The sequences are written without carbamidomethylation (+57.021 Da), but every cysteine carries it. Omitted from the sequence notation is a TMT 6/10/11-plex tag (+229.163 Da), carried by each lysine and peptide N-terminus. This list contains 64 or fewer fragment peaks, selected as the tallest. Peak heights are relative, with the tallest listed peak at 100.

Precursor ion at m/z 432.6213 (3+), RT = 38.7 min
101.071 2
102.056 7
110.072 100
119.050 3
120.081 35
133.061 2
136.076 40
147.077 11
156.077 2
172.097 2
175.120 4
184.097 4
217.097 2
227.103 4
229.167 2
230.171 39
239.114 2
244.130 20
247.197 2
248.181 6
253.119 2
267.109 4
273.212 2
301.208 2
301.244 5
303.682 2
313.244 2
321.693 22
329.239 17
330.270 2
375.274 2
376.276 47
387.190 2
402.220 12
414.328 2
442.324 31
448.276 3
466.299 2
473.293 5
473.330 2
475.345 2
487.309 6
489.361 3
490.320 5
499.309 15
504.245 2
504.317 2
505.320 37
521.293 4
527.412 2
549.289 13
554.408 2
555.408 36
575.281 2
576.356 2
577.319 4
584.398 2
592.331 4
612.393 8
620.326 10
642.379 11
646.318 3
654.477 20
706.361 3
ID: VIIVHEK (tentative) or VILVHEK (tentative)
The sequence fits with Ile and with Leu.
Observed mass: 1294.842 Da
Marked peaks for the first candidate:
| m/z | ion |
|---|---|
| 110.07 | H immonium |
| 376.28 | y1 |
| 230.17 | intact tag |
| 505.32 | y2 |
| 555.41 | b3 |
| 442.32 | b2 |
| 321.69 | y3(2+) |
| 654.48 | b4 |
| 329.24 | b1 |
| 642.38 | y3 |
| 102.06 | E immonium |
| 487.31 | y2-H2O |
| 301.24 | a1 |
| 267.11 | int. HE |
| 239.11 | int. HE-CO |
| 414.33 | a2 |
| 527.41 | a3 |

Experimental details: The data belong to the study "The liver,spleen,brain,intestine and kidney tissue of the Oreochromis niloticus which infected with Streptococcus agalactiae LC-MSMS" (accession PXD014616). The specimen is from Oreochromis niloticus niloticus. Sample conditions: fraction: 5. Digestion: trypsin. Instrument and fragmentation method: Q Exactive, HCD.